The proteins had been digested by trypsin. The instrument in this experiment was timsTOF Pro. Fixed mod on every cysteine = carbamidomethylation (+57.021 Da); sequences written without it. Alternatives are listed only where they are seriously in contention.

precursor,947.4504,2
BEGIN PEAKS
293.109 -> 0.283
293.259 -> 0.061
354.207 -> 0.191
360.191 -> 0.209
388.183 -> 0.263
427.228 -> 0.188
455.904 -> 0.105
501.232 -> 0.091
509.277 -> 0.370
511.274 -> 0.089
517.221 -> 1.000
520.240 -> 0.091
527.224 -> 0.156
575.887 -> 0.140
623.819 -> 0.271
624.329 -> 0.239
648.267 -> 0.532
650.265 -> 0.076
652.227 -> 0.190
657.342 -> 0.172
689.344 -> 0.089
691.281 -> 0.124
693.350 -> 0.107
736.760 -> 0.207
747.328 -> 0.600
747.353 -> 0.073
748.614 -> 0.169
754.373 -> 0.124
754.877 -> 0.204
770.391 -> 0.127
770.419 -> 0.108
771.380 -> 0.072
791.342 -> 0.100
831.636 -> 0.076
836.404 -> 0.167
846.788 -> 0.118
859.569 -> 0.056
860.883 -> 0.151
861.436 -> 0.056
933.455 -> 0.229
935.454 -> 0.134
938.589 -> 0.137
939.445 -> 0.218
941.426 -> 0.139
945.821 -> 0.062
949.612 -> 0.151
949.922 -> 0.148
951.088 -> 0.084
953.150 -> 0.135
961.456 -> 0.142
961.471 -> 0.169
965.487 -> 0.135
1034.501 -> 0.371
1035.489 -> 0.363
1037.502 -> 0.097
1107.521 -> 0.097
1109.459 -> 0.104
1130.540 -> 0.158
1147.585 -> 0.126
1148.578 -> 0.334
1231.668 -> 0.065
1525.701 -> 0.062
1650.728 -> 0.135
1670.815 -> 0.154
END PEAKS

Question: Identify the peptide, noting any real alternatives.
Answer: [-17.0265]-QLYEMVLTYNFHQPK
Reliability: almost certain, 99%

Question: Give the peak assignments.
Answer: 517.221 is b4+; 747.328 is b6+; 648.267 is b5+; 1034.501 is y8+; 509.277 is y4+; 388.183 is b3+; 933.455 is y7+; 360.191 is a3+; 961.471 is b8+; 1130.540 is y9-NH3+; 770.391 is y6+; 1147.585 is y9+; 1107.521 is b9-NH3+; 689.344 is y11++

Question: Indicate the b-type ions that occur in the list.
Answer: b3, b4, b5, b6 and b8.